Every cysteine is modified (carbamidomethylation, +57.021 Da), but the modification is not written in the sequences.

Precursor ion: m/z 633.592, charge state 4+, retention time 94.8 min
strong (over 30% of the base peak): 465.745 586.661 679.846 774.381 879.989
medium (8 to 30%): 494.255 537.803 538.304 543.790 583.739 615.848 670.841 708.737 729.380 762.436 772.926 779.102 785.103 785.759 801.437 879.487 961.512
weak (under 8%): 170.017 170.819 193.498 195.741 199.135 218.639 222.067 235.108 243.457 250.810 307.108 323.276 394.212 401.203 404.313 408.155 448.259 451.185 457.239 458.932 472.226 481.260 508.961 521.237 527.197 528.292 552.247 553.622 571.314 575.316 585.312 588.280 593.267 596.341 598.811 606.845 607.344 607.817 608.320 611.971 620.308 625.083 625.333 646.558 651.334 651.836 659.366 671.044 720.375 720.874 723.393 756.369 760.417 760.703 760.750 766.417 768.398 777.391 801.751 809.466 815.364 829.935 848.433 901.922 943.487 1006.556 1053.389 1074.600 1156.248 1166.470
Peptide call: YAPFNAIALLVGSQVGRPGVLTQC, secure, 99%
Modifications: only the fixed ones
Molecular formula: C114H183N31O32S
Calculated monoisotopic mass: 2530.3366 Da
Matched intensity: 44%
Cleavages seen: 17 of 23
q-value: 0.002
Precursor neutral mass: 2530.339 Da
Cleavage: one end was not made by the enzyme
Peaks accounted for:
mz,ion
235.108,b2
307.108,y2
408.155,y3
465.745,y8^2+
494.255,y9^2+
521.237,y4
543.790,y10^2+
593.267,b5
596.341,int(PGVLTQ)
598.811,y11-H2O^2+
607.817,y11^2+
608.320,y11^2+ isotope
620.308,y5
651.334,y12^2+
651.836,y12^2+ isotope
670.841,y13-H2O^2+
679.846,y13^2+
720.375,y14-H2O^2+
720.874,y14-NH3^2+
729.380,y14^2+
756.369,y7-H2O
774.381,y7
777.391,b7
848.433,b8
879.487,b17^2+
879.989,b17^2+ isotope
961.512,b9
1074.600,b10

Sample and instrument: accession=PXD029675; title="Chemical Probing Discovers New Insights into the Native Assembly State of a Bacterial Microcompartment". Derived from Salmonella enterica subsp. enterica serovar Typhimurium str. LT2. Experimental condition: strain: LT2; treatment: DSSO cross-linker. Cleavage enzyme: trypsin. Fragmentation was carried out by CID, with Orbitrap Fusion Lumos as the instrument.